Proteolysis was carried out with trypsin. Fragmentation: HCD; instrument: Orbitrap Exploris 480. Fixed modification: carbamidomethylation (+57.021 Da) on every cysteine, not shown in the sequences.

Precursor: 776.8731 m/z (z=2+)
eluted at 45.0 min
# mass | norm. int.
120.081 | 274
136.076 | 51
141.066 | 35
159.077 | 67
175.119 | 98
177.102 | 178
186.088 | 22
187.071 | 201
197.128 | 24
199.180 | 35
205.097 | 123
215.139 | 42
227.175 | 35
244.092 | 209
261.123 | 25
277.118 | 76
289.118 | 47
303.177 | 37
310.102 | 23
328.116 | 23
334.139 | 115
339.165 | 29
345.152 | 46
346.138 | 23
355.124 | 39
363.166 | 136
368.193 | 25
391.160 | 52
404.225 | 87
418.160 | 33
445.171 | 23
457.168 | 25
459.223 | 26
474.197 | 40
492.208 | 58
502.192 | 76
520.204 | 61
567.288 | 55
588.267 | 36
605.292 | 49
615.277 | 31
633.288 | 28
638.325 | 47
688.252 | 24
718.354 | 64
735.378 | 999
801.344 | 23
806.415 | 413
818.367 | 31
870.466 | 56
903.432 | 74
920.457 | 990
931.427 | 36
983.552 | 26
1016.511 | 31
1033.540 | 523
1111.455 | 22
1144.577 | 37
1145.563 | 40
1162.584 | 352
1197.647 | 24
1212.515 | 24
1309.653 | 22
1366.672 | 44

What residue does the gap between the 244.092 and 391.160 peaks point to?
The spacing comes out at 147.068. That corresponds to phenylalanine (F), residue mass 147.068.

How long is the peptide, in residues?
14 residues long.

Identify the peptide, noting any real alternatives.
GEGFEINAPAYTQR
Confidence: firm

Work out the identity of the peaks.
120.081 imm(F)
136.076 imm(Y)
159.077 a_2
175.119 y_1
177.102 int. GF-CO
186.088 int. NA
187.071 b_2
205.097 int. GF
244.092 b_3
277.118 int. FE
303.177 y_2
334.139 int. EGF
363.166 a_4
391.160 b_4
404.225 y_3
492.208 a_5
502.192 b_5-H2O
520.204 b_5
567.288 y_4
605.292 a_6
615.277 b_6-H2O
633.288 b_6
638.325 y_5
718.354 y_6-NH3
735.378 y_6
801.344 b_8-NH3
806.415 y_7
818.367 b_8
903.432 y_8-NH3
920.457 y_8
1016.511 y_9-NH3
1033.540 y_9
1144.577 y_10-H2O
1145.563 y_10-NH3
1162.584 y_10
1309.653 y_11
1366.672 y_12

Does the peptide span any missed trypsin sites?
Zero.

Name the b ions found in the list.
b2, b3, b4, b5, b6 and b8.

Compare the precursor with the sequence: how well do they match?
Against the calculated m/z of 776.8732, the error is -0.1 ppm.

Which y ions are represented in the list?
y1, y2, y3, y4, y5, y6, y7, y8, y9, y10, y11 and y12.